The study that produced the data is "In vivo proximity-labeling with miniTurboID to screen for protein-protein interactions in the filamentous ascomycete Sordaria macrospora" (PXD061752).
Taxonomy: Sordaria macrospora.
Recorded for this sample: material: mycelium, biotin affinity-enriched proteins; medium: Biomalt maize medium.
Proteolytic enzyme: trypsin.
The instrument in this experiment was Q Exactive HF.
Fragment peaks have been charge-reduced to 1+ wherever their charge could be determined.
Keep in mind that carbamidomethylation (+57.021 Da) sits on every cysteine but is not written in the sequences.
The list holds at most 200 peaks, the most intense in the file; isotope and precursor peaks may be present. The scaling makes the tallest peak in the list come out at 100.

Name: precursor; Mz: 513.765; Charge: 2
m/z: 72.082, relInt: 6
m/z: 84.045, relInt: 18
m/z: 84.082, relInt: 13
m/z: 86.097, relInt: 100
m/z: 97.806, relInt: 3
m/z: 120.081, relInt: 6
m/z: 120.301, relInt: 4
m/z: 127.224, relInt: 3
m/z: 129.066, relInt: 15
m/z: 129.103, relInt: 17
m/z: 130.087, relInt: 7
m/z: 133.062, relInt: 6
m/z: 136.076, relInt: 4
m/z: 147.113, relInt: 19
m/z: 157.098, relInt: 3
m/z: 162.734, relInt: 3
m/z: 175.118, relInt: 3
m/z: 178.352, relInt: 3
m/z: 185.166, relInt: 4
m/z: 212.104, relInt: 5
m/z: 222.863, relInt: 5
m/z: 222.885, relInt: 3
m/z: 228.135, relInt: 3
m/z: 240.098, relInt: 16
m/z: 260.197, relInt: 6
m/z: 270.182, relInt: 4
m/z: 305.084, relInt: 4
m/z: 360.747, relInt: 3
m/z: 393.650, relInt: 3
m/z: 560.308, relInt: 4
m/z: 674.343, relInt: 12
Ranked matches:
1. [Gln->pyro-Glu]-QQINNGELK (prob. 99%)
Modified residues: cyclisation to pyroglutamate on the N-terminus
Elemental formula: C43H71N13O16
Monoisotopic mass: 1025.5142 Da
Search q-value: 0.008
Taxon: Sordaria macrospora
Residues whose order the peaks leave open: Q1-Q2, N5-E7
Ions assigned:
mz,ion
86.10,imm. L/I
147.11,y1
84.05,a1
129.10,y1-H2O
240.10,b2
84.08,imm. K-NH3
674.34,y6
130.09,y1-NH3
260.20,y2
212.10,a2
560.31,y5
228.14,internal-IN